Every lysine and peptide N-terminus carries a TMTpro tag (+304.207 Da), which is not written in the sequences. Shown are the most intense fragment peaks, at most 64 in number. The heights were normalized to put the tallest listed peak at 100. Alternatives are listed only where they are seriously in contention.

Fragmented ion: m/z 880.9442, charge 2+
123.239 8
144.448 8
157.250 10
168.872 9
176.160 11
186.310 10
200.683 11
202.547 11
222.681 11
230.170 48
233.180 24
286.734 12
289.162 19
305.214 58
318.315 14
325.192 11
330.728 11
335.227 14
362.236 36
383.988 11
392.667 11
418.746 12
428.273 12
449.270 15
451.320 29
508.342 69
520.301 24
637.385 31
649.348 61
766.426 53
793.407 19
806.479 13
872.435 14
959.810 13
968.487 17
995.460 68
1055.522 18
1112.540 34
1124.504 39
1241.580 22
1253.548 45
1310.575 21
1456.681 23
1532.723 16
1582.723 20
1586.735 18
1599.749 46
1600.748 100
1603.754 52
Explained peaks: 451.320 is y1, 508.342 is y2, 637.385 is y3, 766.426 is y4, 968.487 is y6, 1055.522 is y7, 1112.540 is y8, 1241.580 is y9, 362.236 is b1, 449.270 is b2, 520.301 is b3, 649.348 is b4, 793.407 is b6, 995.460 is b8, 1124.504 is b9, 1253.548 is b10, 1310.575 is b11, 872.435 is p-NH3++, 305.214 is tag ion
Peptide call: GSAEGSSDEEGK [99%]
Modifications: only the fixed ones
Molecular formula: C59[13C]14H119N15[15N]4O30
Calculated mass: 1759.8721 Da
Mass error: +1.0 ppm
Bonds covered: 10 of 11
Stretches of unproven order: S7-D8

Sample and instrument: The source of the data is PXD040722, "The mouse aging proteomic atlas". The biological source of the sample is Mus musculus. Recorded for this sample: strain: C57BL/6J; genotype: wild type; mixed in run: ages 6, 15, 24 and 30 months. Enzyme used for proteolysis: trypsin. The instrument used was Orbitrap Fusion Lumos.